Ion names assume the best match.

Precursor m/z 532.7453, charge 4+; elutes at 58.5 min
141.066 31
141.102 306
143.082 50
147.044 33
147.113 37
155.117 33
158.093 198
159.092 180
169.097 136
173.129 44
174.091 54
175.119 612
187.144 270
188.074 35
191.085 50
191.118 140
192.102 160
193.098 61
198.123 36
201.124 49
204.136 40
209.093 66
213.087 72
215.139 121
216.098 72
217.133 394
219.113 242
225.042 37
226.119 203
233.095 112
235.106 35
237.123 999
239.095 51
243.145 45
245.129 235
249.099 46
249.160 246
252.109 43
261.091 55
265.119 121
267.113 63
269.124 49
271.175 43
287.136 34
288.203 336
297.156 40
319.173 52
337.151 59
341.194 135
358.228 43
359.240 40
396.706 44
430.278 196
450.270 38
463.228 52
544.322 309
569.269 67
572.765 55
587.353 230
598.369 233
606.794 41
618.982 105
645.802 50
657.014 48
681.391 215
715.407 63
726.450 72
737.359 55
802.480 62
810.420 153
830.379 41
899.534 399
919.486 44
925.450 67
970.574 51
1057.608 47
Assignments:
y(1): 175.119
y(2): 288.203
y(3): 359.240
y(4): 430.278
y(5): 544.322
y(6)^2: 341.194
y(7): 810.420
y(8): 925.450
y(8)^2: 463.228
y(11)^2: 645.802
b(2): 265.119
y(1)-NH3: 158.093
y(2)-NH3: 271.175
y(7)-H2O^2: 396.706
a(2): 237.123
Hits: {"TYMENKAFSMDEHNAALR": "high, 99%"}
Modifications: none
Molecular formula: C90H138N26O30S2
Calculated mass: 2126.9514 Da
Precursor error: +0.3 ppm
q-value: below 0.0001
Protein match: G protein-coupled receptor class C group 5 member B (GPRC5B, A0A3Q2HJQ8)
Location: 330-347
Organism: Equus caballus
Observed mass: 2126.952 Da
Residues the ladder does not order: T1-Y2, M3-A7, F8-M10
Another precursor seems to contribute: APPFAGSAPSKAVELR, charge 3, m/z 533.29; its peaks: b(2) 169.097, y(5) 587.353, y(7) 802.480, y(8) 899.534, y(9) 970.574, y(10) 1057.608

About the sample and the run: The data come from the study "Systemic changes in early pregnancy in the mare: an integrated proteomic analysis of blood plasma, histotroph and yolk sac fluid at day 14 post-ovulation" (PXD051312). The biological source of the sample is Equus caballus. The protein sample was treated with trypsin for digestion. Fragmentation mode: HCD.